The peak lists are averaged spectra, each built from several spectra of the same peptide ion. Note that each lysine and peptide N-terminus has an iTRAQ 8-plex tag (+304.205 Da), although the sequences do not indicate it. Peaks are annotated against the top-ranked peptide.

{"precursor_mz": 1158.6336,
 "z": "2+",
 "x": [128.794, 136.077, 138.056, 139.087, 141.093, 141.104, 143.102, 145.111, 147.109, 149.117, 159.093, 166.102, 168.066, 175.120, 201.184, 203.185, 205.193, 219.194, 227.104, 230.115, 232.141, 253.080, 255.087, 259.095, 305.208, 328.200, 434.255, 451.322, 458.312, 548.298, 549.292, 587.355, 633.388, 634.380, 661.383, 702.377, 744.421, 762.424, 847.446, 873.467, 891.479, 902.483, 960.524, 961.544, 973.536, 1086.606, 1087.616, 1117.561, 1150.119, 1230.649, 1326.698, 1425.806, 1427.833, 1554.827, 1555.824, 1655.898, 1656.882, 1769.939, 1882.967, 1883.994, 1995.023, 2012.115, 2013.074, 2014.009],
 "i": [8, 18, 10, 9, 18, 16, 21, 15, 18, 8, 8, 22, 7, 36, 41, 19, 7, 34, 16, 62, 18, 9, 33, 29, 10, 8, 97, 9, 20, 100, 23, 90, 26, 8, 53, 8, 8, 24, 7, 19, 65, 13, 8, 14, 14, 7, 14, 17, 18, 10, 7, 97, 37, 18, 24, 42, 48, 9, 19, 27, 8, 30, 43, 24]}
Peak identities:
175.120  y1
227.104  int. EP
232.141  y2
305.208  intact tag
328.200  y3-NH3
434.255  b1
458.312  y4
548.298  b2
549.292  b2 isotope
587.355  y5
633.388  a3
661.383  b3
702.377  y6
744.421  b4-H2O
762.424  b4
873.467  b5-H2O
891.479  b5
902.483  y8
973.536  y9
1086.606  y10
1117.561  b7
1150.119  parent-NH3++
1230.649  b8
1326.698  b9-NH3
1425.806  y13
1554.827  y14
1555.824  y14 isotope
1655.898  y15
1656.882  y15 isotope
1882.967  y17
1883.994  y17 isotope
Hits:
1. ENITEPEILASLDELIGR [0.99]
Chemical formula: C94[13C]7H170N25[15N]O35
Monoisotopic mass: 2315.2527 Da
Matched intensity: 61%
Bonds covered: 14 of 17
Taxon: Escherichia coli
Order taken from the database: P6-E7, S11-L12

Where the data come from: Origin (species): Escherichia coli. Fragment ions were generated by HCD.